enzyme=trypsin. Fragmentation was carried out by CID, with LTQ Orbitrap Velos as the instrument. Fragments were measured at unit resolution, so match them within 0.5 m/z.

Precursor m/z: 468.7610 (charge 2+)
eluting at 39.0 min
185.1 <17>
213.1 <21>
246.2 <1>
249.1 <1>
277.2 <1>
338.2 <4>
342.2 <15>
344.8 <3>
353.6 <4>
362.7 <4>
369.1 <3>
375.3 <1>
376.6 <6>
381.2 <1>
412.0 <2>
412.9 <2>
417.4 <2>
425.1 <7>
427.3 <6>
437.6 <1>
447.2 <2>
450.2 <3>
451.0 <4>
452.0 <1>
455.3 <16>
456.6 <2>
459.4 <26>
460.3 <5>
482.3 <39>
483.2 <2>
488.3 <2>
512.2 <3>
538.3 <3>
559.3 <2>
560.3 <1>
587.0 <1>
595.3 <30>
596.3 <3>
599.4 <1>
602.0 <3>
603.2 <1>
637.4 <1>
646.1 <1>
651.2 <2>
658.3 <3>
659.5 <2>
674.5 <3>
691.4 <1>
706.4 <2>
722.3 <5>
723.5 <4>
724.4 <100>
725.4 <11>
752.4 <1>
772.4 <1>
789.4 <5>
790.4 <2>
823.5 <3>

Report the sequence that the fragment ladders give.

Precursor neutral mass is 935.507 Da (m/z 468.7610, charge state 2+).

Starting from water plus a proton (19.018), the y series reads from the C-terminus:
y2 338.2: +319.2 = a gap that could be R + Y
y3 425.1: +86.9 = S
y4 482.3: +57.2 = G
y5 595.3: +113.0 = L/I
y6 724.4: +129.1 = E
y7 823.5: +99.1 = V
From the last y ion to the intact peptide (MH+): 113.0 = L/I

b series, read from the N-terminus, beginning at a proton (1.007):
b2 213.1: +212.1 = a gap that could be D + P, or L/I + V
b3 342.2: +129.1 = E
b4 455.3: +113.1 = L/I
b5 512.2: +56.9 = G
What is left from the last b ion to MH+ less water: 406.3 = an open gap

These steps get as far as LVELGS[319.2 Da], leaving the gaps open. Any L could be I.

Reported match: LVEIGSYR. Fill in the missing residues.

YR accounts for the 319.2 gap (calc. 319.164).
Total: 935.508 Da calculated, 935.507 Da from the precursor.

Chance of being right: 99%
Identified fragments:
a2	185.1
b2	213.1
y2	338.2
b3	342.2
y6^2	362.7
y3	425.1
a4	427.3
b4	455.3
precursor-H2O^2	459.4
y4	482.3
y4 iso1	483.2
b5	512.2
y5	595.3
y5 iso1	596.3
y6-H2O	706.4
y6	724.4
y6 iso1	725.4
y7	823.5